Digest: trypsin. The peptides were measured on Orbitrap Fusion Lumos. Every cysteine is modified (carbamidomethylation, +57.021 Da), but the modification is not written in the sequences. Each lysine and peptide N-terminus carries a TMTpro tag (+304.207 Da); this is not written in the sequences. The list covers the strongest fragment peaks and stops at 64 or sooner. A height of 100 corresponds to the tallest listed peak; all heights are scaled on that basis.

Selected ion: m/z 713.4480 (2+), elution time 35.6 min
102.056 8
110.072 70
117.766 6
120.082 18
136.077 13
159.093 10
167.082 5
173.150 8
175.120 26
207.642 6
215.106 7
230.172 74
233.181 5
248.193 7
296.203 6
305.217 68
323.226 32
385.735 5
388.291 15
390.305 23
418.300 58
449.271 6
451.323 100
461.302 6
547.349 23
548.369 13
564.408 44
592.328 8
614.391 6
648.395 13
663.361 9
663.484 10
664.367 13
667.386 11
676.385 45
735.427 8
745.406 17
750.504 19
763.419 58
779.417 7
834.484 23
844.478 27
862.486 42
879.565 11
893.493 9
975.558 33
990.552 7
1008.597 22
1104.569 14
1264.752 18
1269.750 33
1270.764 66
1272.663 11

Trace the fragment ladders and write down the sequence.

The precursor m/z of 713.4480 at charge 2+ translates to a neutral mass of 1424.881 Da.

Start at 19.018 (water plus a proton) and follow the y series from the C-terminus:
y1 451.323: +432.305 = K(+304.21)
y2 564.408: +113.085 = L/I
y3 663.484: +99.076 = V
y4 750.504: +87.020 = S
y6 1008.597: +258.093 = perhaps E + E
Mass difference, last y ion to MH+: 417.29 = L/I with the terminal +304.21

b series (read from the N-terminus; start 1.007, a proton):
b1 418.300: +417.293 = L/I with the terminal +304.21
b2 547.349: +129.049 = E
b3 676.385: +129.036 = E
b4 763.419: +87.034 = S
b5 862.486: +99.067 = V
b6 975.558: +113.072 = L/I
Gap from the last b ion to MH+ - H2O: 432.32 = K(+304.21)

The peptide IEESVIK is the match, with a theoretical mass of 1424.874 Da. Telling L from I takes more than these masses.

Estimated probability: 99%
Annotated peaks: 102.056: immonium E; 305.217: tag ion; 390.305: a_1; 418.300: b_1; 451.323: y_1; 547.349: b_2; 564.408: y_2; 648.395: a_3; 663.484: y_3; 676.385: b_3; 735.427: a_4; 745.406: b_4-H2O; 750.504: y_4; 763.419: b_4; 844.478: b_5-H2O; 862.486: b_5; 975.558: b_6; 1008.597: y_6